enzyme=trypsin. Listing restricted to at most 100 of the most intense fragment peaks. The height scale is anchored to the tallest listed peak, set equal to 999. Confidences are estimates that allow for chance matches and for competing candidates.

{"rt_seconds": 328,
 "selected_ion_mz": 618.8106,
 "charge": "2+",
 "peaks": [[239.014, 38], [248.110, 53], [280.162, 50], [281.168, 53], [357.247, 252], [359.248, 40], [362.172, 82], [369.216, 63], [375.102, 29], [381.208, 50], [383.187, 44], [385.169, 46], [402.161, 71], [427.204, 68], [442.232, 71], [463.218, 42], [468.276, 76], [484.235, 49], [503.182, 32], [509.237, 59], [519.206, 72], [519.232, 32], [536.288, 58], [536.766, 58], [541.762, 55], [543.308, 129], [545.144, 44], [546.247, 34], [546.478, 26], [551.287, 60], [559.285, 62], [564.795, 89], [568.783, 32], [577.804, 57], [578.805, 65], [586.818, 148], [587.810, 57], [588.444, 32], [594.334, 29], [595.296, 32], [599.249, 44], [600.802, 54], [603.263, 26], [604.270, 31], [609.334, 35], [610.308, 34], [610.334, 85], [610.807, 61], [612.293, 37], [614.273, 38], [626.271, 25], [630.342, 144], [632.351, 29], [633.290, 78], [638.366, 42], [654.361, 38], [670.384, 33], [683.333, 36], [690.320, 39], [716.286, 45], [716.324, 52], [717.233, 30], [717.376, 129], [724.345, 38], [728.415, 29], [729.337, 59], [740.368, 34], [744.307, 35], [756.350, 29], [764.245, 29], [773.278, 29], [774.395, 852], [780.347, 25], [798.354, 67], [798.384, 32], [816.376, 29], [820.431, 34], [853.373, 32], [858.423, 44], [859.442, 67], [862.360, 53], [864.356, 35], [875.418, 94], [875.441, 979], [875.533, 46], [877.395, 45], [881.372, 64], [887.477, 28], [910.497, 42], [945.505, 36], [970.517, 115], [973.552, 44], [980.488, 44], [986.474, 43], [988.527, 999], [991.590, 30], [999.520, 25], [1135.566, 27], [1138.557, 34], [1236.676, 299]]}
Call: TM(+15.99)LTGSSGEPLK - confident
Modifications: oxidation on M2
Formula: C51H89N13O20S
Calculated mass: 1235.6068 Da
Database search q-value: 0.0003
Neutral mass: 1235.607 Da
Order taken from the database: G8-E9, P10-K12
Matched peaks: y3 at 357.25; y5 at 543.31; y6 at 630.34; y7 at 717.38; y8 at 774.40; y9 at 875.44; y10 at 988.53; y11 at 1135.57; b3 at 362.17; b4 at 463.22; y4-18 at 468.28; y9-17 at 858.42; y10-18 at 970.52; y11-18^2 at 559.29; b9-18 at 862.36